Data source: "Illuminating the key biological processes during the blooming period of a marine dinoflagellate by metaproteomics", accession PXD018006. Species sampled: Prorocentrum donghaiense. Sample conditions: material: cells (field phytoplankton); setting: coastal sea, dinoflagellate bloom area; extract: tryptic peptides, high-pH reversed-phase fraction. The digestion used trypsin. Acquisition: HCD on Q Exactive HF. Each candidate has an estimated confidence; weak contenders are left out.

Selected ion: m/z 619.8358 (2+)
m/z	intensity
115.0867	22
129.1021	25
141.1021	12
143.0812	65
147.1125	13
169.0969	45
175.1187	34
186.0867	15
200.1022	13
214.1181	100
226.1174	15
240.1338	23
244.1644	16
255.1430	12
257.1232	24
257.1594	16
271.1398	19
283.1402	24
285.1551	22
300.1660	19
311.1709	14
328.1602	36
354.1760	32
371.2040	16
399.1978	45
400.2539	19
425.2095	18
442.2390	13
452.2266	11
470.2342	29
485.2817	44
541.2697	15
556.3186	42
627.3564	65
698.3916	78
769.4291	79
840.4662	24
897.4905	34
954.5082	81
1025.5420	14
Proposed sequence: QAGAAAAAAAAAAPR [confident]
Formula: C51H87N19O17 | Matched intensity: 74% | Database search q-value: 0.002 | Measured neutral mass: 1237.657 Da | Order not shown by the fragments: Q1-A2, A11-P14
Peak assignments:
  175.1187 y1
  485.2817 y5
  556.3186 y6
  627.3564 y7
  698.3916 y8
  769.4291 y9
  840.4662 y10
  200.1022 b2
  257.1232 b3
  328.1602 b4
  399.1978 b5
  470.2342 b6
  541.2697 b7
  255.1430 y2-NH3
  452.2266 b6-H2O
  300.1660 a4
  371.2040 a5
  442.2390 a6
  115.0867 internal AA-CO
  141.1021 internal AP-CO
  143.0812 internal AA
  169.0969 internal AP
  214.1181 internal AAA
  240.1338 internal AAP
  271.1398 internal AGAA
  285.1551 internal AAAA
  311.1709 internal AAAP